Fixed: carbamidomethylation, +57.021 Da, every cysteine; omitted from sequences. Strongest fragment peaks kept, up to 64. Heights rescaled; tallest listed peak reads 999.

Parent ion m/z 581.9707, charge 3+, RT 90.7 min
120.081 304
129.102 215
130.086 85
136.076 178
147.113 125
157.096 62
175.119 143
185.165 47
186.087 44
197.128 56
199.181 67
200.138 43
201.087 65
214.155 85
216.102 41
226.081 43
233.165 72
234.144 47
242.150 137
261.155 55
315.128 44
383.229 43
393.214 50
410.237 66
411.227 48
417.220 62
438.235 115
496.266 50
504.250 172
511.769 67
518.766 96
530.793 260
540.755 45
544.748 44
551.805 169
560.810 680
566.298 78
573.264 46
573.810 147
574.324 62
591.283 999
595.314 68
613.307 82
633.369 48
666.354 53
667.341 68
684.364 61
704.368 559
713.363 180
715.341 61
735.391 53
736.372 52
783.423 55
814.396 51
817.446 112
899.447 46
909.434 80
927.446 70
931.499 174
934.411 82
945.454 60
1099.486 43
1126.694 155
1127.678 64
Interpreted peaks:
175.12	y1
417.22	y3
504.25	y4
591.28	y5
704.37	y6
817.45	y7
931.50	y8
566.30	y10++
242.15	b2
684.36	b7
927.45	b9
573.26	y5-H2O
410.24	b4-H2O
411.23	b4-NH3
595.31	b6-H2O
666.35	b7-H2O
667.34	b7-NH3
909.43	b9-H2O
214.16	a2
129.10	internal-VG-CO
157.10	internal-VG
186.09	internal-GQ
201.09	internal-AE
315.13	internal-AEN
Peptide matches:
1) QLSVGQAENLLSSQNR	confident
Molecular formula: C71H122N24O27; Calculated monoisotopic mass: 1742.8911 Da; Error: -0.5 ppm; Bonds covered: 10 of 15; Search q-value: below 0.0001; Observed mass: 1742.890 Da; Order not fixed by the main ion series: Q1-L2, S3-Q6, Q14-N15

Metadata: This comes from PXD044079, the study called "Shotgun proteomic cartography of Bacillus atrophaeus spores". The sample under study is from Bacillus atrophaeus ATCC 9372. The proteins had been digested by trypsin. Run on Q Exactive HF.